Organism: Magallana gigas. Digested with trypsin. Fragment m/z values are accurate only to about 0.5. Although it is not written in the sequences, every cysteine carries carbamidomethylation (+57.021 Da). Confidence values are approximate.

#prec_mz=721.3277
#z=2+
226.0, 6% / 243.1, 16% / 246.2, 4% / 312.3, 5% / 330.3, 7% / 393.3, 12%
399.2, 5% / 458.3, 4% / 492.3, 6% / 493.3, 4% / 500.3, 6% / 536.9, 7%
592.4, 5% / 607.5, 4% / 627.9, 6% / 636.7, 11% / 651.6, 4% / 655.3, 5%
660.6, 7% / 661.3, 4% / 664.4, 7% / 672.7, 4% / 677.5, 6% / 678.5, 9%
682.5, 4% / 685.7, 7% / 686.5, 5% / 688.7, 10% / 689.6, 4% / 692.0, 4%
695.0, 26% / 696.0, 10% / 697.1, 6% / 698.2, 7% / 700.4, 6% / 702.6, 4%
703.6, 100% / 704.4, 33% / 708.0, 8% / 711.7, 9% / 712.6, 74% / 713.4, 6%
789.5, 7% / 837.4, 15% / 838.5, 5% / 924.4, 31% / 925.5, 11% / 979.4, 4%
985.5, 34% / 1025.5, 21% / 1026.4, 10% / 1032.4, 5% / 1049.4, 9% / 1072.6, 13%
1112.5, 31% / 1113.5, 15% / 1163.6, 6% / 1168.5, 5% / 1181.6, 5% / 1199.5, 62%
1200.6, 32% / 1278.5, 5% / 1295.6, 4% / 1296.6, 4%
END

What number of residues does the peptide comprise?
The peptide is 13 residues long.

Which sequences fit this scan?
NQSSTSDDDVFVK (very strong, 99%)

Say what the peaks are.
y2+: 246.2
y3+: 393.3
y4+: 492.3
y5+: 607.5
y7+: 837.4
y8+: 924.4
y9+: 1025.5
y10+: 1112.5
y11+: 1199.5
y12++: 664.4
b2+: 243.1
b3+: 330.3
b10+: 1049.4
b12+: 1295.6
y11-H2O+: 1181.6
b2-NH3+: 226.0
b3-H2O+: 312.3
b4-H2O+: 399.2
b5-H2O+: 500.3
b10-NH3+: 1032.4
b12-NH3+: 1278.5
a11+: 1168.5
precursor-H2O++: 712.6
y7+ 13C: 838.5
y8+ 13C: 925.5
y9+ 13C: 1026.4
y10+ 13C: 1113.5
y11+ 13C: 1200.6
b12+ 13C: 1296.6

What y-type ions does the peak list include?
y2, y3, y4, y5, y7, y8, y9, y10, y11 and y12.

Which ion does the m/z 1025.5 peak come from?
For m/z 1025.5, the assignment is y9+: the last 9 residues (TSDDDVFVK), charge 1+.

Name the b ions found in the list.
b2, b3, b10 and b12.

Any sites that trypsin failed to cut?
No site was missed.